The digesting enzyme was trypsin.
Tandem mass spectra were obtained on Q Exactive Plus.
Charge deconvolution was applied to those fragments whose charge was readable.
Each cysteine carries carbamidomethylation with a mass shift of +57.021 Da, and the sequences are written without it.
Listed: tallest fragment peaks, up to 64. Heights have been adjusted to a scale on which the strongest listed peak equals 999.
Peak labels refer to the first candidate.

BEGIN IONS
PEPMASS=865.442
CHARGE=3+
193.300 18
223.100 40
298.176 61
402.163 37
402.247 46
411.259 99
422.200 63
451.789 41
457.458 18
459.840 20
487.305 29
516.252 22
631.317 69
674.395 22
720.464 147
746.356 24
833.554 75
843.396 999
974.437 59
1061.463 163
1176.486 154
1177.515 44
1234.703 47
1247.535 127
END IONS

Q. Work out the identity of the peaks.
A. {"b_3+": 298.176, "internal-SAEN": 402.163, "y_3+": 402.247, "b_4+": 411.259, "y_7++": 422.200, "y_5+": 631.317, "b_7+": 720.464, "b_8+": 833.554, "y_7+": 843.396, "y_8+": 974.437, "y_9+": 1061.463, "y_10+": 1176.486, "b_12+": 1234.703, "y_11+": 1247.535}

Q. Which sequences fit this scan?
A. TPVLPIVLSAENLADSMPDNDNIR
Match confidence: 0.99

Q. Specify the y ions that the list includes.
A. y3, y5, y7, y8, y9, y10 and y11.

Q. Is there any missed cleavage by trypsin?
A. No missed cleavages.

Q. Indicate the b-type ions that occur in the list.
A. b3, b4, b7, b8 and b12.

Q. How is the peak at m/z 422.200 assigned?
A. m/z 422.200 is labelled y_7++, which refers to the last 7 residues (PDNDNIR), charge 2+.